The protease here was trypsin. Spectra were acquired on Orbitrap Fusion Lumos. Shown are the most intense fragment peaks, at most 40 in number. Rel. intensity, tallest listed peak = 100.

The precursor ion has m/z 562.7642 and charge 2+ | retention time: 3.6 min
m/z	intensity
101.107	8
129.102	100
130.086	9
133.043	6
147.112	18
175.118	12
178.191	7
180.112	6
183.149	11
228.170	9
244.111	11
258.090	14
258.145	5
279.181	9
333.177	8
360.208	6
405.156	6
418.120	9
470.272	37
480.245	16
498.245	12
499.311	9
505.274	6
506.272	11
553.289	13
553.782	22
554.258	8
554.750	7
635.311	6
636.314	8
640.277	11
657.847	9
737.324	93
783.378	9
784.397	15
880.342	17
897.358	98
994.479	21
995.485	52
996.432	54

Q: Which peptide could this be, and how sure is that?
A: KVC[Carbamidomethyl]PC[Carbamidomethyl]FGEK (prob. 99%)

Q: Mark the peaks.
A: a(1) 101.107, y(1)-H2O 129.102, y(1)-NH3 130.086, imm(C(cam)) 133.043, y(1) 147.112, b(2) 228.170, internal C[Carbamidomethyl]P 258.090, y(2)-H2O 258.145, y(3) 333.177, a(3) 360.208, internal PC[Carbamidomethyl]F 405.156, internal C[Carbamidomethyl]PC[Carbamidomethyl] 418.120, y(4) 480.245, parent-NH3²⁺ 554.258, y(5) 640.277, y(6) 737.324, y(7)-NH3 880.342, y(7) 897.358, y(8) 996.432

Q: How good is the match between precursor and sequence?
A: Theoretical m/z 562.7650; mass error -1.4 ppm.

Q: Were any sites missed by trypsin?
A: 1 altogether: after K1.

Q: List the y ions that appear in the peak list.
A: y1, y3, y4, y5, y6, y7 and y8.

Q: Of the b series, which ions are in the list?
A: b2.